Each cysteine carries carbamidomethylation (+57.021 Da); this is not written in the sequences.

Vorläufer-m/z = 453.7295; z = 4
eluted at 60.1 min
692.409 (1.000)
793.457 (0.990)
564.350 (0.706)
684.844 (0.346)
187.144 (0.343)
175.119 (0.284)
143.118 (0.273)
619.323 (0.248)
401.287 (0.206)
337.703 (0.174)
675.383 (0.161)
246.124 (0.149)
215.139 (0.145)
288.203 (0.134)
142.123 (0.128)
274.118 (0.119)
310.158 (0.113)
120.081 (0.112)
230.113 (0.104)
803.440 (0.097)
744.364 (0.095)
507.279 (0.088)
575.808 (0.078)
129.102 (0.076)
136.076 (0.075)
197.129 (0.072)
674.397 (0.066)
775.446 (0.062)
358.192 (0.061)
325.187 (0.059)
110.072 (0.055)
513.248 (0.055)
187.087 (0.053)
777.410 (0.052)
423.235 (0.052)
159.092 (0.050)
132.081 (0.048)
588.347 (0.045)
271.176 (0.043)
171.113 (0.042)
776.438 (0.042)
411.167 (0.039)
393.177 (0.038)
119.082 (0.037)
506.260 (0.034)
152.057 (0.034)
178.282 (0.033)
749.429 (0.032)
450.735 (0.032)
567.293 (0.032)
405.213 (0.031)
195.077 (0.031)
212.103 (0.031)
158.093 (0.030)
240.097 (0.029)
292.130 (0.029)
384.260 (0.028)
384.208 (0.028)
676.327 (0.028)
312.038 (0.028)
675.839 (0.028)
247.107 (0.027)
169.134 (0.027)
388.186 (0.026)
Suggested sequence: GLSWMSHLRPGQASER (secure, 99%)
Elemental formula: C77H122N26O23S
Monoisotopic mass: 1810.8897 Da
Protein's organism: Mus musculus
Neutral mass: 1810.889 Da
Order not shown by the fragments: G1-L2, S3-W4, P10-Q12, A13-E15
Peak assignments: 175.119 is y1 +R, 744.364 is y7, 450.735 is y8²⁺ +R, 507.279 is y9²⁺ +L, 575.808 is y10²⁺ +H, 384.208 is y10³⁺, 619.323 is y11²⁺ +S, 684.844 is y12²⁺ +M, 171.113 is b2 +GL, 675.839 is b12²⁺, 158.093 is y1-NH3, 567.293 is y10-NH3²⁺, 676.327 is y12-NH3²⁺, 143.118 is a2, 110.072 is imm H, 159.092 is imm W

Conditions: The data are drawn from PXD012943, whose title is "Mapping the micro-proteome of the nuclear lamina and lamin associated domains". The specimen is from Mus musculus. Protein cleavage by trypsin. Acquired on LTQ Orbitrap with HCD.